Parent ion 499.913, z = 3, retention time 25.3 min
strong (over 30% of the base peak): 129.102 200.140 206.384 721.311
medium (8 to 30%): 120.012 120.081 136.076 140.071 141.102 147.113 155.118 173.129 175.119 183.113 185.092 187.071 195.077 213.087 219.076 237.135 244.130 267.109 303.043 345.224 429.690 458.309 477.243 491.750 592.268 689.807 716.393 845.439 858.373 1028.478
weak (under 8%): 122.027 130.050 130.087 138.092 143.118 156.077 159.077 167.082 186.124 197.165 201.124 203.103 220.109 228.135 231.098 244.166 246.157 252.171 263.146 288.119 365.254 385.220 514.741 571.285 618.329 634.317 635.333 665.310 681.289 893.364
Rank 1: ETGEVHEEELVAR
Estimated confidence: almost certain
Mods: none; Elemental formula: C62H100N18O25; Bonds covered: 9 of 12; Neutral mass: 1496.717 Da; Specificity: one end was not made by the enzyme; Order taken from the database: E1-T2, E4-V5
Annotation:
* 175.119 = y1+
* 246.157 = y2+
* 345.224 = y3+
* 458.309 = y4+
* 716.393 = y6+
* 845.439 = y7+
* 491.750 = y8++
* 634.317 = y11++
* 231.098 = b2+
* 288.119 = b3+
* 213.087 = b2-H2O+
* 893.364 = b8-H2O+
* 203.103 = a2+

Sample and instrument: The sample derives from Homo sapiens. Cleavage enzyme: trypsin. Fragmentation was carried out by HCD, with Q Exactive HF as the instrument.